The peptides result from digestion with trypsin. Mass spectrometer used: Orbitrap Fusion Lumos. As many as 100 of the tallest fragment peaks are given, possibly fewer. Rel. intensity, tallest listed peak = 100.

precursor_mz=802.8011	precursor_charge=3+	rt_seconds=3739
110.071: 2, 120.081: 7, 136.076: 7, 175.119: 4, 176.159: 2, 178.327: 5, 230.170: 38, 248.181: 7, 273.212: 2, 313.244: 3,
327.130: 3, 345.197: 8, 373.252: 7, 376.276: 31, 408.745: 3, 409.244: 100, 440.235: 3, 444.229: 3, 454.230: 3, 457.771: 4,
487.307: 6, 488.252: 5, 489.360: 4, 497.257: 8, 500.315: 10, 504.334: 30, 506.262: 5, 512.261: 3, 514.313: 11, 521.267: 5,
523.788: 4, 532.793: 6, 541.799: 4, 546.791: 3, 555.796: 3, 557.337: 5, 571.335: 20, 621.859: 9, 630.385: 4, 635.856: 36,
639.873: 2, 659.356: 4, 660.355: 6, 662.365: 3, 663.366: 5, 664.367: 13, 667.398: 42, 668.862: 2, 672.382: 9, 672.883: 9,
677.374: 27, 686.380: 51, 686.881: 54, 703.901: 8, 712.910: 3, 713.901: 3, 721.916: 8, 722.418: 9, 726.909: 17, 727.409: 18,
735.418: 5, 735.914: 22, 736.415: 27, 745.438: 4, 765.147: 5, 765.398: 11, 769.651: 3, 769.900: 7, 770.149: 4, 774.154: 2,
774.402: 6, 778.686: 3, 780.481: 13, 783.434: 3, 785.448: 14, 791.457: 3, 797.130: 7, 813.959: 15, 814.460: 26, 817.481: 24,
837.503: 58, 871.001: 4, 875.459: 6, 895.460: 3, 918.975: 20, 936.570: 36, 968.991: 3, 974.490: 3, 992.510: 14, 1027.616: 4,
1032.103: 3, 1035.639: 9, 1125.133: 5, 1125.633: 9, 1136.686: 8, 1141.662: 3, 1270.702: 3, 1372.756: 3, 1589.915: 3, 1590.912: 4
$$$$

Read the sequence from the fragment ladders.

The precursor ion at m/z 802.8011 carries charge 3+, so its neutral mass is 2405.381 Da.

The y ladder begins at 19.018 (water plus a proton) and is read from the C-terminus:
y1 376.276: +357.258 = K(+229.16)
y2 504.334: +128.058 = Q
y3 667.398: +163.064 = Y
y4 780.481: +113.083 = L/I
y5 837.503: +57.022 = G
y6 936.570: +99.067 = V
y7 1035.639: +99.069 = V
y8 1136.686: +101.047 = T
y? 1589.915: +453.229 = a stretch that the mass alone does not identify
Spacing between the final y ion and MH+: 816.47 = a stretch that the mass alone does not identify

Beginning at a proton (1.007), read the b ions from the N-terminus:
b1 345.197: +344.190 = a mass that would fit D, after taking off the terminal +229.16
b3 817.481: +472.284 = tentatively D + K(+229.16), order unknown
b5 1027.616: +210.135 = tentatively L/I + P, order unknown
b6 1141.662: +114.046 = N
b7 1270.702: +129.040 = E

Reading, N- to C-terminus: <gap 344.190><gap 472.284><gap 210.135>NETVVGLYQK(+229.16) (unresolved stretches are given as masses). L stands for leucine or isoleucine, which have the same mass.

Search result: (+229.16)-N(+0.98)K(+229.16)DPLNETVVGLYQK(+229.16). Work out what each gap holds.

344.190 Da is (+229.16)-N(+0.98), whose residues add up to 344.190.
472.284 Da is K(+229.16)D, whose residues add up to 472.285.
210.135 Da is PL, whose residues add up to 210.137.
Calculated mass 2405.377 Da; observed 2405.381 Da.

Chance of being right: 99%
Fragment matches: [(376.276, "y1"), (504.334, "y2"), (667.398, "y3"), (780.481, "y4"), (837.503, "y5"), (936.570, "y6"), (1035.639, "y7"), (1136.686, "y8"), (1589.915, "y12"), (345.197, "b1"), (817.481, "b3"), (409.244, "b3(2+)"), (457.771, "b4(2+)"), (1027.616, "b5"), (514.313, "b5(2+)"), (1141.662, "b6"), (571.335, "b6(2+)"), (1270.702, "b7"), (635.856, "b7(2+)"), (686.380, "b8(2+)"), (735.914, "b9(2+)"), (785.448, "b10(2+)"), (813.959, "b11(2+)"), (487.307, "y2-NH3"), (677.374, "b8-H2O(2+)"), (726.909, "b9-H2O(2+)"), (797.130, "precursor-NH3(3+)"), (454.230, "int PLNE"), (136.076, "imm Y"), (230.170, "whole tag"), (686.881, "b8(2+) M+1"), (727.409, "b9-H2O(2+) M+1"), (736.415, "b9(2+) M+1"), (814.460, "b11(2+) M+1"), (1590.912, "y12 M+1")]